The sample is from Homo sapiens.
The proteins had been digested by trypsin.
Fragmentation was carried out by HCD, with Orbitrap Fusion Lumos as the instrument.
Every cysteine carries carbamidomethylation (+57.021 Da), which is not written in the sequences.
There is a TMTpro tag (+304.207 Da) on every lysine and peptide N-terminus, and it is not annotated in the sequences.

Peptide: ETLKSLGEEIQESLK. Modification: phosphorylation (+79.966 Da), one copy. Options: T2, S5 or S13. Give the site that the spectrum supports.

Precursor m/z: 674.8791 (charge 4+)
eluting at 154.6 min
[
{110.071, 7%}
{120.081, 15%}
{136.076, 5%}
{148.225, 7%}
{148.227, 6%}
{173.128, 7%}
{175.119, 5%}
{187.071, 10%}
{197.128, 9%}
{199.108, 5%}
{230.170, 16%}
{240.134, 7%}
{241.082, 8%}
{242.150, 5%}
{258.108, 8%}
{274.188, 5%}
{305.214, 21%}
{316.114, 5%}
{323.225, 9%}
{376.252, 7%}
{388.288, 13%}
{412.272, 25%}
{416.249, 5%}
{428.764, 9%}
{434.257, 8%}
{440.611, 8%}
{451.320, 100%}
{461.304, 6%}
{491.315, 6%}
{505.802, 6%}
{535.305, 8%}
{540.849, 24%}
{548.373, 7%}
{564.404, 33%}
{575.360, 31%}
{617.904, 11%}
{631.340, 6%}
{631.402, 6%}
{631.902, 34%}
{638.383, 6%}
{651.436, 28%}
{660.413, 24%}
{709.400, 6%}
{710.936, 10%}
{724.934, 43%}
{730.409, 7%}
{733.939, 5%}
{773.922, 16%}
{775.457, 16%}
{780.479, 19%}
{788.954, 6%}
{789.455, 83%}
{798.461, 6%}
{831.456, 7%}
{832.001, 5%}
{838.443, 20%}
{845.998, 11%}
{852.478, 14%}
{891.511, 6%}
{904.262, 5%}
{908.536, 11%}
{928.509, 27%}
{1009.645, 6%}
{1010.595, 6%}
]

Modification site S5, peptide ETLKS(+79.97)LGEEIQESLK. What is seen for b2 at 535.305 and b4²⁺ at 540.849 fits S5 and does not fit T2. Supporting ion data: y3 at 651.436, y4 at 780.479 and b9²⁺ at 838.443. Fit: S5, not S13.

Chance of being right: 99%
Peak identities:
ion	m/z
y1	451.320
y2	564.404
y3	651.436
y4	780.479
y5	908.536
b1	434.257
b2	535.305
b4²⁺	540.849
b7²⁺	709.400
b8²⁺	773.922
b9²⁺	838.443
y5-NH3	891.511
b5-H3PO4²⁺	575.360
b6-H3PO4²⁺	631.902
b7-H3PO4²⁺	660.413
b8-H3PO4²⁺	724.934
b9-H3PO4²⁺	789.455
b10-H3PO4²⁺	845.998
internal GE	187.071
internal IQ	242.150
internal QE	258.108
internal GEE	316.114
intact tag	305.214